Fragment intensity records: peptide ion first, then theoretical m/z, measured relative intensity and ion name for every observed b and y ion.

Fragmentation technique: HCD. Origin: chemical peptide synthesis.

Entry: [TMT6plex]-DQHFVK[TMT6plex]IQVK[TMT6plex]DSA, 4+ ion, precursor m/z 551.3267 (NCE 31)
'989.583' '11' <y7>
'876.499' '16' <y6>
'796.992' '53' <y10++>
'748.440' '50' <y5>
'723.458' '100' <y9++>
'673.924' '71' <y8++>
'663.900' '8' <b7++>
'649.372' '29' <y4>
'637.731' '8' <b10+++>
'620.037' '18' <y12+++>
'610.315' '66' <b3>
'607.358' '16' <b6++>
'577.350' '11' <y11+++>
'531.664' '8' <y10+++>
'518.645' '13' <b9+++>
'485.622' '55' <b8+++>
'473.256' '42' <b2>
'442.936' '50' <b7+++>
'428.729' '24' <b5++>
'405.241' '82' <b6+++>
'379.195' '63' <b4++>
'345.197' '84' <b1>
'305.661' '87' <b3++>

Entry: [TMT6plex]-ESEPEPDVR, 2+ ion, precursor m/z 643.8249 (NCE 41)
'1013.462' '16' <b7>
'801.383' '15' <b5>
'712.362' '9' <y6>
'672.340' '2' <b4>
'575.287' '29' <b3>
'486.267' '9' <y4>
'446.245' '10' <b2>
'359.213' '11' <b1>
'274.187' '100' <y2>
'175.119' '32' <y1>

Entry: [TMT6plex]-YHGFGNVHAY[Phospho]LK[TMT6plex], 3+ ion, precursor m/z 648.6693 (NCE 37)
'1004.515' '56' <b7>
'940.485' '26' <y5>
'905.447' '66' <b6>
'803.427' '99' <y4>
'791.404' '11' <b5>
'776.387' '15' <y11++>
'734.382' '13' <b4>
'732.389' '59' <y3>
'728.324' '18' <b10++>
'707.858' '11' <y10++>
'679.347' '8' <y9++>
'606.809' '29' <b9++>
'605.813' '6' <y8++>
'587.314' '19' <b3>
'571.291' '41' <b8++>
'530.292' '24' <b2>
'520.281' '9' <y6++>
'502.761' '38' <b7++>
'489.360' '46' <y2>
'470.746' '100' <y5++>
'453.227' '100' <b6++>
'402.217' '4' <y4++>
'396.206' '24' <b5++>
'393.234' '23' <b1>
'376.276' '94' <y1>
'367.695' '6' <b4++>
'294.161' '6' <b3++>

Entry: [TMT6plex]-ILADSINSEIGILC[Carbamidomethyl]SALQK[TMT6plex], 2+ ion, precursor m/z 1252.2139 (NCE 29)
'1977.052' '10' <y16>
'1887.010' '5' <b16>
'1862.026' '43' <y15>
'1815.972' '4' <b15>
'1774.993' '8' <y14>
'1728.940' '5' <b14>
'1661.909' '32' <y13>
'1568.910' '18' <b13>
'1547.866' '22' <y12>
'1460.834' '15' <y11>
'1455.826' '40' <b12>
'1342.742' '23' <b11>
'1331.792' '36' <y10>
'1285.720' '62' <b10>
'1218.708' '87' <y9>
'1172.636' '48' <b9>
'1161.686' '13' <y8>
'1048.602' '60' <y7>
'1043.593' '17' <b8>
'956.561' '28' <b7>
'935.518' '38' <y6>
'842.518' '37' <b6>
'775.488' '20' <y5>
'729.434' '28' <b5>
'688.456' '12' <y4>
'642.402' '100' <b4>
'617.418' '22' <y3>
'527.375' '27' <b3>
'504.334' '33' <y2>
'456.338' '30' <b2>
'376.276' '39' <y1>
'343.254' '39' <b1>

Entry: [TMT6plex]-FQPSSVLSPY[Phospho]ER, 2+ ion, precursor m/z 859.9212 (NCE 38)
'1544.724' '8' <b11>
'1214.545' '50' <y10>
'1117.493' '11' <y9>
'1075.599' '16' <b8>
'1030.460' '8' <y8>
'988.567' '21' <b7>
'943.428' '7' <y7>
'875.482' '24' <b6>
'844.360' '17' <y6>
'776.414' '20' <b5>
'731.276' '30' <y5>
'689.382' '8' <b4>
'644.244' '31' <y4>
'505.297' '100' <b2>
'377.239' '89' <b1>
'304.162' '6' <y2>
'175.119' '49' <y1>

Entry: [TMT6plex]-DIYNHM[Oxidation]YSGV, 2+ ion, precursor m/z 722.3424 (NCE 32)
'1019.482' '3' <b6>
'872.446' '25' <b5>
'735.387' '64' <b4>
'709.297' '4' <y6>
'663.803' '8' <b9++>
'635.292' '13' <b8++>
'621.345' '11' <b3>
'591.776' '26' <b7++>
'572.238' '4' <y5>
'510.245' '89' <b6++>
'458.281' '9' <b2>
'436.727' '100' <b5++>
'425.203' '4' <y4>
'345.197' '9' <b1>
'262.140' '5' <y3>
'175.108' '2' <y2>

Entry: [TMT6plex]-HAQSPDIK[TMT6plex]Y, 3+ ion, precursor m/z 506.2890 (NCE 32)
'951.535' '17' <y6>
'864.503' '69' <y5>
'767.450' '47' <y4>
'750.410' '2' <b5>
'668.393' '4' <b8++>
'653.357' '56' <b4>
'652.423' '46' <y3>
'566.325' '56' <b3>
'539.339' '100' <y2>
'489.764' '2' <b7++>
'476.271' '4' <y6++>
'438.266' '43' <b2>
'433.222' '28' <b6++>
'432.755' '28' <y5++>
'375.708' '3' <b5++>
'367.229' '33' <b1>
'327.182' '36' <b4++>
'283.666' '42' <b3++>
'270.173' '6' <y2++>
'219.637' '3' <b2++>
'184.118' '3' <b1++>
'182.081' '18' <y1>

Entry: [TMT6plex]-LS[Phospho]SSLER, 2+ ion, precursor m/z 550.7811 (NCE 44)
'591.310' '4' <y5>
'504.278' '2' <y4>
'343.254' '10' <b1>
'304.162' '4' <y2>
'175.119' '100' <y1>

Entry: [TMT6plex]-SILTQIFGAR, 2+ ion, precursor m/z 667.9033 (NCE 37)
'1160.688' '17' <b9>
'1089.651' '15' <b8>
'1032.629' '16' <b7>
'1018.604' '37' <y9>
'905.520' '55' <y8>
'885.561' '54' <b6>
'792.436' '38' <y7>
'772.477' '100' <b5>
'691.389' '15' <y6>
'644.418' '32' <b4>
'563.330' '11' <y5>
'543.370' '51' <b3>
'450.246' '15' <y4>
'430.286' '51' <b2>
'317.202' '61' <b1>
'303.178' '10' <y3>
'246.156' '4' <y2>
'175.119' '67' <y1>

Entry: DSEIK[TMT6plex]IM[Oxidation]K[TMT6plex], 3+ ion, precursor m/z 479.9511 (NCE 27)
'802.451' '22' <b5>
'636.395' '39' <y3>
'618.393' '27' <y6++>
'553.872' '37' <y5++>
'523.311' '46' <y2>
'497.330' '100' <y4++>
'458.271' '12' <b6++>
'401.729' '31' <b5++>
'376.276' '61' <y1>
'332.109' '26' <b3>
'318.701' '7' <y3++>
'203.066' '10' <b2>